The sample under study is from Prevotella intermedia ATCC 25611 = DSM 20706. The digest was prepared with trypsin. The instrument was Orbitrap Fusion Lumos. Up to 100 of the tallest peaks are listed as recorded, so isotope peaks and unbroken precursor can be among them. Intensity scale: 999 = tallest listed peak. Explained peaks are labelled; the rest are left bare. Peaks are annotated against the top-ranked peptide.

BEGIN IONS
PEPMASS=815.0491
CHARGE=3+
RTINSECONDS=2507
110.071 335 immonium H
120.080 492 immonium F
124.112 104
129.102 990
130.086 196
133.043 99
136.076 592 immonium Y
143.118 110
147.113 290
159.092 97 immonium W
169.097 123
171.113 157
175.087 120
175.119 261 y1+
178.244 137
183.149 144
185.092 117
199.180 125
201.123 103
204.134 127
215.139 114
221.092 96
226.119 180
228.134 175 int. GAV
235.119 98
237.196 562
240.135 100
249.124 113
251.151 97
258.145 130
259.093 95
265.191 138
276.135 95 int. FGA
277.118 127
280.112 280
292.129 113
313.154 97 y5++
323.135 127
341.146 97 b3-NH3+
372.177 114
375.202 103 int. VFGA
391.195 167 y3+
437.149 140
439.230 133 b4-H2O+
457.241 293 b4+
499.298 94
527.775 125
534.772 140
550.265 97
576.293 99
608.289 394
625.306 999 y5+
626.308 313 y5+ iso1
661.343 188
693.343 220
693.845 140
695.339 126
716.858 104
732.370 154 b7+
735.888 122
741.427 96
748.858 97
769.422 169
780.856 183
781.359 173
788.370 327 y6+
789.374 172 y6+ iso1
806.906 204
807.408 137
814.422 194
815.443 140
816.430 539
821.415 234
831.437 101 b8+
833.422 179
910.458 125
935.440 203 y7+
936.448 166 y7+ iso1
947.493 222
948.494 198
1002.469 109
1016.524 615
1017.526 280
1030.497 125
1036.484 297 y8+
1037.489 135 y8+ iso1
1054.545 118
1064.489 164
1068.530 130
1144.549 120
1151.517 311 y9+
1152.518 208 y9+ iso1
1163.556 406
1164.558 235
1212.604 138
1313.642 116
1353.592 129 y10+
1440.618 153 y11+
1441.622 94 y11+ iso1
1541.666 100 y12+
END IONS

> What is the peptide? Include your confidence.
DNKVFGAVATSW(ox)DTFYPHSER, 0.90